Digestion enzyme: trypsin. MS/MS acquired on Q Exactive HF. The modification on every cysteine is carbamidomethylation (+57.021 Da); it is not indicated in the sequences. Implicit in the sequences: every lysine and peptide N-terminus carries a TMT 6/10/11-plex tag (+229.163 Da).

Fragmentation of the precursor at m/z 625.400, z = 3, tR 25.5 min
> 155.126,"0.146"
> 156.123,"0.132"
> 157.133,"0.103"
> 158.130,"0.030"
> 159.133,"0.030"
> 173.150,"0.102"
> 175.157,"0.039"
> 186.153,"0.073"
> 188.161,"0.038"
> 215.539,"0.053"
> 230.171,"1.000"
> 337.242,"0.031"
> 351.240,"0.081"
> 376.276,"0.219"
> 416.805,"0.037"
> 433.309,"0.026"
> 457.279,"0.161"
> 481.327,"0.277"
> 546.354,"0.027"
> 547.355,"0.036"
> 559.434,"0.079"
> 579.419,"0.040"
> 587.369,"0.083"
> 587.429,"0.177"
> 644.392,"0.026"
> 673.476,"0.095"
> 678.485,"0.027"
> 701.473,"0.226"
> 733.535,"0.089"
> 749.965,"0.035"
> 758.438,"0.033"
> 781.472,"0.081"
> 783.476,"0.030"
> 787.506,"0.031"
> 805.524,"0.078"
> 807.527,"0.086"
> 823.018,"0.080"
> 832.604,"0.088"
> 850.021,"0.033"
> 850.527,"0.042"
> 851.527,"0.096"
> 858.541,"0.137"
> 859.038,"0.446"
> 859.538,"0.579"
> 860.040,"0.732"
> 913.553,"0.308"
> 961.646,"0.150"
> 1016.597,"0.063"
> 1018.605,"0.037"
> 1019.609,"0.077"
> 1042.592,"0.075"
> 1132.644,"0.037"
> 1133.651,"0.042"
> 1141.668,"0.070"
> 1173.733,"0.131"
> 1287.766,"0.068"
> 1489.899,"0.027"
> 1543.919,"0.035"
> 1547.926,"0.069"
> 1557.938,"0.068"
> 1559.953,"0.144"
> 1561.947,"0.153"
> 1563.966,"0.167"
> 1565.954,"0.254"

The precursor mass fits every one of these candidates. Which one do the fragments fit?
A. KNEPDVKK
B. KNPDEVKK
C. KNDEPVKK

It's B: KNPDEVKK.

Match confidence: 90%
Matched peaks:
whole tag	230.171
b(2) 2+	351.240
y(1)	376.276
y(3) 2+	416.805
b(4) 2+	457.279
y(4) 2+	481.327
a(1)	559.434
y(6) 2+	587.369
b(1)	587.429
y(7) 2+	644.392
a(2)	673.476
b(2)	701.473
y(2)	733.535
b(7) 2+	749.965
y(3)	832.604
b(4)	913.553
y(4)	961.646
b(5)	1042.592
b(6)	1141.668
y(6)	1173.733
y(7)	1287.766